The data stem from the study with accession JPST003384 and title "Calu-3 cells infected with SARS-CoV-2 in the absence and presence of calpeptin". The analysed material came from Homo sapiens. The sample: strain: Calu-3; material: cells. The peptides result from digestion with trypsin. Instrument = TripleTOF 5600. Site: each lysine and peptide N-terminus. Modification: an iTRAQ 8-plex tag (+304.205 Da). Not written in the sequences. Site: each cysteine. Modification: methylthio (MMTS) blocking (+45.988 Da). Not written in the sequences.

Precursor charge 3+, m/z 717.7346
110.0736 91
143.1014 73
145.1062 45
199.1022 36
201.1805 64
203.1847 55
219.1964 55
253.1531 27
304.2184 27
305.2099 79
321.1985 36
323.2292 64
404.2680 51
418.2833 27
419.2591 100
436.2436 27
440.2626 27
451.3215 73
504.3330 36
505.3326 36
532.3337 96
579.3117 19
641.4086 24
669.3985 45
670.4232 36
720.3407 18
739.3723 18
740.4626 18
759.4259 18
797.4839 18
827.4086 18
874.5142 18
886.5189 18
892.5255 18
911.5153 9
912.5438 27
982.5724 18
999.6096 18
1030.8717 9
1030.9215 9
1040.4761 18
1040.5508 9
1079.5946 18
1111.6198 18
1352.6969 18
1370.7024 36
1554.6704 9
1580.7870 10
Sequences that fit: {"NLHIPTMENGPELILR": "almost certain"}
Chemical formula: C88[13C]7H159N26[15N]O27S; Calculated mass: 2150.1825 Da; Intensity explained: 36%; From protein: Branched-chain-amino-acid aminotransferase, mitochondrial (BCAT2, O15382); Position in protein: 356-371; Protein's organism: Homo sapiens; Neutral mass: 2150.182 Da; Order not fixed by the main ion series: I4-P5, T6-M7, P11-R16
Fragment ions: 740.4626 [y_6+]; 797.4839 [y_7+]; 911.5153 [y_8+]; 1040.5508 [y_9+]; 419.2591 [b_1+]; 532.3337 [b_2+]; 669.3985 [b_3+]; 440.2626 [b_5++]; 1111.6198 [b_7+]; 1352.6969 [y_12-NH3+]; 504.3330 [a_2+]; 641.4086 [a_3+]; 110.0736 [immonium H]; 305.2099 [intact tag]